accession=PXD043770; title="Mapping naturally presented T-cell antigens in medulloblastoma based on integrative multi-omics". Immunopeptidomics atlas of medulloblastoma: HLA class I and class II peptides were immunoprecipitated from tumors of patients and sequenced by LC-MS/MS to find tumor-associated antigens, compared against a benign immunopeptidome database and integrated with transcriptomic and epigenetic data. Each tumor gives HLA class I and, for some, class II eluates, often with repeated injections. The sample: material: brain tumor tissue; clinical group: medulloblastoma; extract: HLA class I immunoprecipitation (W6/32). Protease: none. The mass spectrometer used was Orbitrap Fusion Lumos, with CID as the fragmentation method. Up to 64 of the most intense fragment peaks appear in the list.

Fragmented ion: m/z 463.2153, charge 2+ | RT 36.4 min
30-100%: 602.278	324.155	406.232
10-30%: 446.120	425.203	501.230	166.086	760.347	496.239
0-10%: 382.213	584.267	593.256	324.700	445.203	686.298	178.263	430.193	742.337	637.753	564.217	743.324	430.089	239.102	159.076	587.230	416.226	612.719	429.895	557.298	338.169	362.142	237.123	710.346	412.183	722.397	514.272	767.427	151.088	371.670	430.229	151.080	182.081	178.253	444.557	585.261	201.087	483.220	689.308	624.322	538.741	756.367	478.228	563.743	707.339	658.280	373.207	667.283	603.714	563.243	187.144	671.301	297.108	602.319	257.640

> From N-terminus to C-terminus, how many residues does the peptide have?
9 amino acid residues.

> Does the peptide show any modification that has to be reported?
The answer is no.

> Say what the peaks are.
166.09 -> y1+ +F | 237.12 -> y2+ +A | 324.16 -> y3+ +S | 425.20 -> y4+ +T | 496.24 -> y5+ +A | 201.09 -> b2+ +AE | 430.19 -> b4+ +TQ | 501.23 -> b5+ +A | 602.28 -> b6+ +T | 689.31 -> b7+ +S | 760.35 -> b8+ +A | 478.23 -> y5-H2O+ | 707.34 -> y7-H2O+ | 412.18 -> b4-H2O+ | 483.22 -> b5-H2O+ | 584.27 -> b6-H2O+ | 671.30 -> b7-H2O+ | 742.34 -> b8-H2O+ | 743.32 -> b8-NH3+ | 159.08 -> int. SA

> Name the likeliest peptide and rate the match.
{"AETQATSAF": "very strong, 99%"}